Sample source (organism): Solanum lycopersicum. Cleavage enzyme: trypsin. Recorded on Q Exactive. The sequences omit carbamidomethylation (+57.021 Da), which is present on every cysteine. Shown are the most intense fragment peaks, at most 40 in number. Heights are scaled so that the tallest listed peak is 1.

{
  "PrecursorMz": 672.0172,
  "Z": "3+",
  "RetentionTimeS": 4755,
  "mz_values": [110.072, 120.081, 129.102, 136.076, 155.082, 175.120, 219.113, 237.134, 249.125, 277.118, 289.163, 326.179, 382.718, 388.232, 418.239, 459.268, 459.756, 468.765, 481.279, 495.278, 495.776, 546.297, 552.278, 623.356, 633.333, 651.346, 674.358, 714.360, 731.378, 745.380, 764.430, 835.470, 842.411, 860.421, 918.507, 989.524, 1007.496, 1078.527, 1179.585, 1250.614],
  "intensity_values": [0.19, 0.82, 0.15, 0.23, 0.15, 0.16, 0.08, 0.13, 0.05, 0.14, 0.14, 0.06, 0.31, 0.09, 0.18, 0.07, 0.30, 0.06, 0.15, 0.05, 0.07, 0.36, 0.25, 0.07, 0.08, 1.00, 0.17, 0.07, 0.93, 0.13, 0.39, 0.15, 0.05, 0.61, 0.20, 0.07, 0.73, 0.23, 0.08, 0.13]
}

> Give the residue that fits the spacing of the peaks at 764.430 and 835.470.
The gap comes to 71.040. The residue that fits is alanine (A), residue mass 71.037.

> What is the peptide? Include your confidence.
1) HVSIDVIATAFEGQSAVNR | near certain

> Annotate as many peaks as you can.
110.072 immonium H; 120.081 immonium F; 175.120 y1; 219.113 int. AF; 237.134 b2; 249.125 int. FE-CO; 277.118 int. FE; 289.163 y2; 326.179 b6^2+; 382.718 b7^2+; 388.232 y3; 418.239 b8^2+; 459.268 y4; 459.756 b9-H2O^2+; 468.765 b9^2+; 495.278 b10-H2O^2+; 546.297 y5; 552.278 b5; 623.356 a6; 633.333 b6-H2O; 651.346 b6; 674.358 y6; 714.360 y7-NH3; 731.378 y7; 764.430 b7; 835.470 b8; 842.411 y8-H2O; 860.421 y8; 918.507 b9-H2O; 1007.496 y9; 1078.527 y10; 1179.585 y11; 1250.614 y12